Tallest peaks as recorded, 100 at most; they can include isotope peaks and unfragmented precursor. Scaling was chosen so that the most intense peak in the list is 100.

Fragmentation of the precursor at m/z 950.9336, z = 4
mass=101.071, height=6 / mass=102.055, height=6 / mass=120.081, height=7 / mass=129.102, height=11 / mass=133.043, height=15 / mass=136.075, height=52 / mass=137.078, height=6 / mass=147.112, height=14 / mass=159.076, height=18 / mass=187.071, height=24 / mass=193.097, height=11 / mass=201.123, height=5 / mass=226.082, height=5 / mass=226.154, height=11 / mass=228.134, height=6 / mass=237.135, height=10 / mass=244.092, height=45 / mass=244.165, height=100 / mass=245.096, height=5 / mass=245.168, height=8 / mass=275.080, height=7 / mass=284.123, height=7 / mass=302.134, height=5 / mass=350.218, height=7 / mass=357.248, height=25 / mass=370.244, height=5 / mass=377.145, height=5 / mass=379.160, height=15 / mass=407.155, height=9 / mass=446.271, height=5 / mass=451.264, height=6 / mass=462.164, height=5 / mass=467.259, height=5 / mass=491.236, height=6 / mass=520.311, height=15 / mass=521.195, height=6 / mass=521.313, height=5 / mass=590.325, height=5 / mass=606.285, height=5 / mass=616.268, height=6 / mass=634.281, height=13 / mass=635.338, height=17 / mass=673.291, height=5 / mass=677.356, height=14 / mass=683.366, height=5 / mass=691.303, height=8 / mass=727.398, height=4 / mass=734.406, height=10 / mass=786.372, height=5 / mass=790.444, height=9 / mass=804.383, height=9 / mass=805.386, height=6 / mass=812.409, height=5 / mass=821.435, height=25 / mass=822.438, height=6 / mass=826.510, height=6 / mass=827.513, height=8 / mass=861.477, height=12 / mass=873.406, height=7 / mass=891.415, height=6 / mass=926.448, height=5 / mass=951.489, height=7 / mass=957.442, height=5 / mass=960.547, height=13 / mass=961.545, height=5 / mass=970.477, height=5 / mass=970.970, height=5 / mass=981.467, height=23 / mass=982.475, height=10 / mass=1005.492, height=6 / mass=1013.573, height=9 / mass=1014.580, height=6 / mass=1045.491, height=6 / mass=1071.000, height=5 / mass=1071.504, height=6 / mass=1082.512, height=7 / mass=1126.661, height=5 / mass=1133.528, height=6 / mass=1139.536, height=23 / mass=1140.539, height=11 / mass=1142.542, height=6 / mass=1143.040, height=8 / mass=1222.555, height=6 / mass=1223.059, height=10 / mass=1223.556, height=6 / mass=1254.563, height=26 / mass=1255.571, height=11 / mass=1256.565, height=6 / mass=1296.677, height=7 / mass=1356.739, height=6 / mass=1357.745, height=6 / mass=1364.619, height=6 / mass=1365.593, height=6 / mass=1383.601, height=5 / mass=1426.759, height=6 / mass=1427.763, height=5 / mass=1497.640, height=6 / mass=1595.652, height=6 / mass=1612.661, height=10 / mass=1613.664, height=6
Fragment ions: {"147.112": "y1 +K", "244.165": "y2 +P", "357.248": "y3 +L", "520.311": "y4 +Y", "635.338": "y5 +D", "734.406": "y6 +V", "821.435": "y7 +S", "981.467": "y8 +C(+57.02)", "491.236": "y8²⁺", "1082.512": "y9 +T", "1139.536": "y10 +G", "1254.563": "y11 +D", "1383.601": "y12 +E", "1497.640": "y13 +N", "1612.661": "y14 +D", "187.071": "b2 +DA", "244.092": "b3 +G", "407.155": "b4 +Y", "521.195": "b6 +GG", "634.281": "b7 +L", "691.303": "b8 +G", "804.383": "b9 +L", "891.415": "b10 +S", "1045.491": "b21²⁺", "129.102": "y1-H2O", "226.154": "y2-H2O", "1365.593": "y12-H2O", "1595.652": "y14-NH3", "226.082": "b3-H2O", "616.268": "b7-H2O", "673.291": "b8-H2O", "786.372": "b9-H2O", "873.406": "b10-H2O", "159.076": "a2", "379.160": "a4", "606.285": "a7", "201.123": "LS internal", "228.134": "IN internal", "275.080": "NC(+57.02) internal", "284.123": "EGP internal", "302.134": "SVD internal", "462.164": "C(+57.02)SVD internal", "102.055": "E immonium", "133.043": "C(cam) immonium", "136.075": "Y immonium", "137.078": "Y immonium 13C", "245.096": "b3 13C", "245.168": "y2 13C", "521.313": "y4 13C", "805.386": "b9 13C", "822.438": "y7 13C", "982.475": "y8 13C", "1140.539": "y10 13C", "1255.571": "y11 13C", "1256.565": "y11 13C2", "1613.664": "y14 13C"}
Call: DAGYGGLGLSIEGPSKAEINC(+57.02)VDNEDGTC(+57.02)SVDYLPK (0.99)
Modifications: carbamidomethylation on C21 and carbamidomethylation on C29
Formula: C160H250N42O61S2
Monoisotopic mass: 3799.7193 Da
Mass error: -3.7 ppm
Matched intensity: 71%
Protein: Filamin-A-like (LOC116305872, A0A6P8IWE9)
Residues: 2362-2397
Precursor neutral mass: 3799.705 Da
Probably co-isolated: VHLTPLSYESLEHASGFASEQC(+57.02)PEGIVAISSNTLR (4+, m/z 950.72): b2 237.135, b3 350.218, b4 451.264, y5 590.325, y6 677.356, y7 790.444, y8 861.477, y9 960.547, y13 1356.739

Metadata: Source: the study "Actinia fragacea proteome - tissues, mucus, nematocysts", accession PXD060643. The sample is from Actinia fragacea. The peptides come from proteins digested with trypsin. Data acquired on Q Exactive HF.